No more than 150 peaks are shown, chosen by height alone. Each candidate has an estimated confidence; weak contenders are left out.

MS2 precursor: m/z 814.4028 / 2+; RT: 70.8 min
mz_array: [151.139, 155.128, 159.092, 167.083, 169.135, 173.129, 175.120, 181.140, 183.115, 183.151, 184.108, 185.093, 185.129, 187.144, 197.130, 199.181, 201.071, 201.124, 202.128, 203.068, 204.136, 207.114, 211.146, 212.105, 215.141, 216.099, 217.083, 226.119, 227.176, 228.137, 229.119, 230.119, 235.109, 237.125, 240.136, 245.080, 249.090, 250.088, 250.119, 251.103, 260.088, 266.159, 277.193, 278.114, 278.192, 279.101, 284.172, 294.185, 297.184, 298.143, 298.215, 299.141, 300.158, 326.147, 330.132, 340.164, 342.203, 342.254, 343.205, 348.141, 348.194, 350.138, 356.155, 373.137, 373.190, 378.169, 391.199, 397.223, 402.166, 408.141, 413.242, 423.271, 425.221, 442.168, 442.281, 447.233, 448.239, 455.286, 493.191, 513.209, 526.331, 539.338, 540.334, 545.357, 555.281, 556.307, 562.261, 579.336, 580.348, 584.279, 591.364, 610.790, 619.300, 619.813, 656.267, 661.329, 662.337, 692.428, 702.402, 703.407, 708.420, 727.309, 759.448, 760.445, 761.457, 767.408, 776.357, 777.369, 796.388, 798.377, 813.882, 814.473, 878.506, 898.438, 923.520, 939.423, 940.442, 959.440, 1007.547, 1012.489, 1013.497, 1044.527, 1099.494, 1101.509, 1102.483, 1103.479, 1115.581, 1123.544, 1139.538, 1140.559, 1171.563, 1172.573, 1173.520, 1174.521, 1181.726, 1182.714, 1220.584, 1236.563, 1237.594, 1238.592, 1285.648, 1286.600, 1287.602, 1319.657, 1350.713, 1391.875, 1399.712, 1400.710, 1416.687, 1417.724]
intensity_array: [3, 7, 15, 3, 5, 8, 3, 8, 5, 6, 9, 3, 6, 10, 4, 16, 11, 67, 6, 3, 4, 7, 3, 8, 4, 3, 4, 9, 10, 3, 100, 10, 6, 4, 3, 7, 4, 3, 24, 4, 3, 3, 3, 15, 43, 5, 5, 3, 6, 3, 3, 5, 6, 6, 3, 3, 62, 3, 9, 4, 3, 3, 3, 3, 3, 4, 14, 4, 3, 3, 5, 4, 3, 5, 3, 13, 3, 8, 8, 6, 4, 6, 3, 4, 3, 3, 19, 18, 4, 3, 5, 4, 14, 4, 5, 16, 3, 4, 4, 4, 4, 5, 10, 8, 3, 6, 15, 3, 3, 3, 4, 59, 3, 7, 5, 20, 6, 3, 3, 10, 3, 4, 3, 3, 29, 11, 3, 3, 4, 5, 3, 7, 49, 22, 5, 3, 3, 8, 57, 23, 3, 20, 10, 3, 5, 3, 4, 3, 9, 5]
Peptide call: DLLIAYYDVDYEK[Label:13C(6)15N(2)]
Confidence: almost certain, 99%
Formula: C70[13C]6H110N12[15N]2O25; Error: +0.1 ppm; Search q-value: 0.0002; Source protein: Protein disulfide-isomerase A3 (PDIA3, P30101); Protein's organism: Homo sapiens; Neutral mass: 1626.791 Da
Assignments: 229.119 [b2]; 201.124 [a2]; 342.203 [b3]; 1173.520 [y9]; 1102.483 [y8]; 1174.521 [y9 iso1]; 939.423 [y7]; 1286.600 [y10]; 562.261 [y4]; 661.329 [y5]; 199.181 [internal-LL-CO]; 776.357 [y6]; 447.233 [y3]; 1103.479 [y8 iso1]; 1287.602 [y10 iso1]; 227.176 [internal-LL]; 343.205 [b3 iso1]; 493.191 [internal-YDVD]; 455.286 [b4]; 207.114 [internal-AY-CO]; 155.128 [y1]; 235.109 [internal-AY]; 185.129 [internal-IA]; 202.128 [a2 iso1]; 284.172 [y2]; 378.169 [internal-YDV]; 330.132 [internal-DVD]; 298.215 [internal-LIA]; 662.337 [y5 iso1]; 448.239 [y3 iso1]; 266.159 [y2-H2O]; 408.141 [internal-DYE]; 348.194 [internal-IAY]

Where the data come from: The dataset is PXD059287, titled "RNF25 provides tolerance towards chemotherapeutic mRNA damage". The origin of the sample is Homo sapiens. Cleaved with trypsin. Which instrument and fragmentation? Q Exactive Plus and HCD.